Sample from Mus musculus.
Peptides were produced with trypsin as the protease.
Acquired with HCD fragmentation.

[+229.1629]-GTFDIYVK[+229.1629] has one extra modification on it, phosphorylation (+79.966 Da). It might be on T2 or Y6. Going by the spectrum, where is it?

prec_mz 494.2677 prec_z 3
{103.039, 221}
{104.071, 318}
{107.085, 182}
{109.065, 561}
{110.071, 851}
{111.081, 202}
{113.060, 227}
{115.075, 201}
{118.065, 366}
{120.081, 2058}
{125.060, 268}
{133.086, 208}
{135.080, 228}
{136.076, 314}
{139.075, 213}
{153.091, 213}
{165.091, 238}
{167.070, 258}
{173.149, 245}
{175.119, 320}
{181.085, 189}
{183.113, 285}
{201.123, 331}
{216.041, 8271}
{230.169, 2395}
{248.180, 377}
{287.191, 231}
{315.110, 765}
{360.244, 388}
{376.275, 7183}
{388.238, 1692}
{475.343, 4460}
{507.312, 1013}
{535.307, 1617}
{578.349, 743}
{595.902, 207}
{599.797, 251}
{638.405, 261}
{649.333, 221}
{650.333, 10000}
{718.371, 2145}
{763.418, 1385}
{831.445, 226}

The site turns out to be Y6: [+229.1629]-GTFDIY[+79.9663]VK[+229.1629]. The ion evidence from b2 at 388.238, b4 at 650.333 and y3 at 718.371 matches a modified Y6 and not a modification on T2.

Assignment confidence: 0.99
Fragment matches: 120.081 (imm(F)) | 136.076 (imm(Y)) | 216.041 (imm(Y(ph))) | 230.169 (intact tag) | 287.191 (b1) | 360.244 (a2) | 376.275 (y1) | 388.238 (b2) | 475.343 (y2) | 507.312 (a3) | 535.307 (b3) | 650.333 (b4) | 718.371 (y3) | 763.418 (b5)